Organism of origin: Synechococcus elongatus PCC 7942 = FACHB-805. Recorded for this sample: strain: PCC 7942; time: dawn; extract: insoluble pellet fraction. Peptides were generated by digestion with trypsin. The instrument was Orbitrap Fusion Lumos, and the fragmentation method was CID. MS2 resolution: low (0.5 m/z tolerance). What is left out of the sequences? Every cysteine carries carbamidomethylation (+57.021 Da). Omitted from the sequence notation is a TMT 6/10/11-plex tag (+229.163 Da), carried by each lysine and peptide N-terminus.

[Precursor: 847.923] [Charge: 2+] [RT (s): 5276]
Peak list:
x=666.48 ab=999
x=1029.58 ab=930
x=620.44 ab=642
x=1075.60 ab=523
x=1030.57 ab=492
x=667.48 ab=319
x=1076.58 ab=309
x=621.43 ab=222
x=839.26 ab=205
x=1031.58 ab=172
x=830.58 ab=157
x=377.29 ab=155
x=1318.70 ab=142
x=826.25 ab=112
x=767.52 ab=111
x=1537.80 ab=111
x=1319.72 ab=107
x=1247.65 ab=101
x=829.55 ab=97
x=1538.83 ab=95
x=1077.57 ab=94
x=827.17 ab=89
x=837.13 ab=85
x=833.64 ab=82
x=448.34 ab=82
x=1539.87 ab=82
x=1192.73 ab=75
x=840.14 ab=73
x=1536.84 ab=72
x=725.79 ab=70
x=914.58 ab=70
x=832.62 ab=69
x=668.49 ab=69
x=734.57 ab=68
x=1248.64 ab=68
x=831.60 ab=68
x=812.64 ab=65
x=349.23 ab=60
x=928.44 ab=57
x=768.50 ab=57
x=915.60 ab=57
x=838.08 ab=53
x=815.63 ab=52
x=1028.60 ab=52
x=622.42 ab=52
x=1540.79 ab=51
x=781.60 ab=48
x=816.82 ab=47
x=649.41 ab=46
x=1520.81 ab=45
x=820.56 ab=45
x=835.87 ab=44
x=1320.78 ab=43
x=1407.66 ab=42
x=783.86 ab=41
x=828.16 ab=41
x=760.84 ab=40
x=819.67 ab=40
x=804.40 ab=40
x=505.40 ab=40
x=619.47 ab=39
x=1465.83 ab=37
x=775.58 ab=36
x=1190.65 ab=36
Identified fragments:
y5: 666.48
y6 +D: 781.60
y7 +F: 928.44
y8 +F: 1075.60
y9 +D: 1190.65
y10 +G: 1247.65
y11 +A: 1318.70
b1 +F: 377.29
b2 +A: 448.34
b3 +G: 505.40
b4 +D: 620.44
b5 +F: 767.52
b6 +F: 914.58
b7 +D: 1029.58
b8 +Y: 1192.73
b10 +TN: 1407.66
b11 +L: 1520.81
y5-NH3: 649.41
a1: 349.23
precursor-H2O++: 839.26
b4 M+1: 621.43
y5 M+1: 667.48
b5 M+1: 768.50
b7 M+1: 1030.57
y8 M+1: 1076.58
y10 M+1: 1248.64
y11 M+1: 1319.72
Best candidate: FAGDFFDYTNLR [99%]
Modifications: only the fixed ones; Chemical formula: C77[13C]4H112N17[15N]O22; Theoretical neutral mass: 1693.8303 Da; Backbone bonds with an ion: 10 of 11; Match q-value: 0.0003; Protein: DUF3769 domain-containing protein (Synpcc7942_1706, Q31MI3); Measured neutral mass: 1693.831 Da